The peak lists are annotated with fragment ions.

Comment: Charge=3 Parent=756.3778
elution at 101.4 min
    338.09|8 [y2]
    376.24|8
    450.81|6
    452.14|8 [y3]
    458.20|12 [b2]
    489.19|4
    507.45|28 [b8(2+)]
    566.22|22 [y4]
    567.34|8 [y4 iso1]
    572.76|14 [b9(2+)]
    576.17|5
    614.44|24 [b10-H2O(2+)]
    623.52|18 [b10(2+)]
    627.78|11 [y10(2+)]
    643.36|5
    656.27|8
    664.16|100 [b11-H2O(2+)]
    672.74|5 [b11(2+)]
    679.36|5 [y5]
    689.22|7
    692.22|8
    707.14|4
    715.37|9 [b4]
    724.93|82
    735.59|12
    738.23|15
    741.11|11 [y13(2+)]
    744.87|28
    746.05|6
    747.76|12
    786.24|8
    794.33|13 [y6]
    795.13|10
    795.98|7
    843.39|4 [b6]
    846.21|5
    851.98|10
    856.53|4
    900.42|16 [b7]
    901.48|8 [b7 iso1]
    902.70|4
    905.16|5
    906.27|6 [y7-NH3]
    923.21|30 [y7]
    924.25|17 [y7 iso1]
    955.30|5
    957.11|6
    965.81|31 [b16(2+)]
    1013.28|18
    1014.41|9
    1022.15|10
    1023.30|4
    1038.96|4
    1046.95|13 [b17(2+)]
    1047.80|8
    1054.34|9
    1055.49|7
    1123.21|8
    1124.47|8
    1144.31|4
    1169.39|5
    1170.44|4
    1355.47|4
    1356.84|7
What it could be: {"(+229.16)-DIQEAGGIMTVEDLNNYR": "99%"}
PTMs: a TMT 6/10/11-plex tag on the N-terminus; Theoretical neutral mass: 2266.1103 Da; Mass error: +0.6 ppm; Matched intensity: 52%; Protein match: Glutathione hydrolase 1 proenzyme (Ggt1, Q60928); Residues: 239-256; Protein's organism: Mus musculus; Observed mass: 2266.112 Da; Order taken from the database: D1-I2, Q3-E4

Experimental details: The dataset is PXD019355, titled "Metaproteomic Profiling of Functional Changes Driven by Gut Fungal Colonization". Sample organism: Mus musculus. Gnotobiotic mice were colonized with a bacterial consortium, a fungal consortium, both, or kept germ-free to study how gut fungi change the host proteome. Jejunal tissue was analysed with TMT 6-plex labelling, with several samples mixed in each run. The sample: material: jejunal tissue. The protease here was trypsin. Which instrument and fragmentation? Orbitrap Fusion Lumos and CID. Fragments were measured at unit resolution, so match them within 0.5 m/z.